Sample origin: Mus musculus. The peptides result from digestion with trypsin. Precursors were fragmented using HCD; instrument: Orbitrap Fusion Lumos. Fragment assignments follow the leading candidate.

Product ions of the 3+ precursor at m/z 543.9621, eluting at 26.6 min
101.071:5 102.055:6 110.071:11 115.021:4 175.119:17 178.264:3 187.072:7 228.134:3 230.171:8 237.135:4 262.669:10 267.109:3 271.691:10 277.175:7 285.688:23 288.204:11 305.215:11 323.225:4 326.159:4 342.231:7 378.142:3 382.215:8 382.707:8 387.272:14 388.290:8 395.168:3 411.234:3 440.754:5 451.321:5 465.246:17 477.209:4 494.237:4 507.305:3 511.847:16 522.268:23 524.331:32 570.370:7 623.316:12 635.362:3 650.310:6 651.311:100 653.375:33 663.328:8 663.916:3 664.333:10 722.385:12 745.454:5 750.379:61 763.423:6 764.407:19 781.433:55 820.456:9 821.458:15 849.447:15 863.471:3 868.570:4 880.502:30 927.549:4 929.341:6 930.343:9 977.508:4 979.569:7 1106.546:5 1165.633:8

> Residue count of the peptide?
Its length is 11 residues.

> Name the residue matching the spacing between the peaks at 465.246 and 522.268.
The gap equals 57.022 and corresponds to glycine (G), which has a residue mass of 57.021.

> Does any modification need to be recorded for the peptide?
Yes: a TMTpro tag on the N-terminus and carbamidomethylation on C1.

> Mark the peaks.
immonium Q = 101.071 | immonium E = 102.055 | immonium H = 110.071 | y1 = 175.119 | internal-GE = 187.072 | internal-VQ = 228.134 | internal-HV = 237.135 | y4++ = 262.669 | internal-EH = 267.109 | y2 = 288.204 | whole tag = 305.215 | y6-H2O++ = 382.215 | y6-NH3++ = 382.707 | y3 = 387.272 | internal-QEH = 395.168 | y7++ = 440.754 | b1 = 465.246 | internal-VQEH = 494.237 | y4-NH3 = 507.305 | b2 = 522.268 | y4 = 524.331 | a3 = 623.316 | y5-H2O = 635.362 | b3 = 651.311 | y5 = 653.375 | b9-NH3++ = 663.328 | a4 = 722.385 | b4 = 750.379 | y6-H2O = 763.423 | y6-NH3 = 764.407 | y6 = 781.433 | a5 = 821.458 | b5 = 849.447 | y7-NH3 = 863.471 | y7 = 880.502 | b6 = 977.508 | y8 = 979.569 | b7 = 1106.546 | y10 = 1165.633

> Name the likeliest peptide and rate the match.
[+304.2071]-C[+57.0215]GEVVQEHVIR (prob. 99%)

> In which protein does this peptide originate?
Filamin-binding LIM protein 1 (Fblim1, Q71FD7), residues 248 to 258.